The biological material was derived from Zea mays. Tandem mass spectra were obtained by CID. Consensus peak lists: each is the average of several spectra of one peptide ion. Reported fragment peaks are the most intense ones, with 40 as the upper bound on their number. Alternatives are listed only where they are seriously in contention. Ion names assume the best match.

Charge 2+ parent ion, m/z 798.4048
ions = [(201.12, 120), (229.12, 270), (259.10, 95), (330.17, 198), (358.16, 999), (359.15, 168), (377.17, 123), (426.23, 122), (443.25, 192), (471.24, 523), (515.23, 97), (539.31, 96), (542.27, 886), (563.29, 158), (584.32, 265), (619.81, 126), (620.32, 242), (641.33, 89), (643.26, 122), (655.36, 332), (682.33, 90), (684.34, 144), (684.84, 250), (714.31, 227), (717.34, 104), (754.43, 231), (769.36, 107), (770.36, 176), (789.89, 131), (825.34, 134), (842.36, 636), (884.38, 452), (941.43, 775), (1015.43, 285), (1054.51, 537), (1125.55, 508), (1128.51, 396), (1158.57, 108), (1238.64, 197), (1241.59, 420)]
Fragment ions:
m/z 201.12: a2
m/z 229.12: b2
m/z 330.17: a3
m/z 358.16: b3
m/z 359.15: y3-H2O
m/z 377.17: y3
m/z 471.24: b4
m/z 542.27: b5
m/z 563.29: y10++
m/z 619.81: y11++
m/z 643.26: y5
m/z 655.36: b6
m/z 684.34: y12++
m/z 714.31: y6
m/z 754.43: b7
m/z 789.89: precursor-NH3++
m/z 825.34: y7-NH3
m/z 842.36: y7
m/z 941.43: y8
m/z 1054.51: y9
m/z 1125.55: y10
m/z 1238.64: y11
First choice: DLEIAIVQAEHSDR [0.99]
PTMs: none | Molecular formula: C67H110N20O25 | Theoretical neutral mass: 1594.7951 Da | Matched intensity: 68%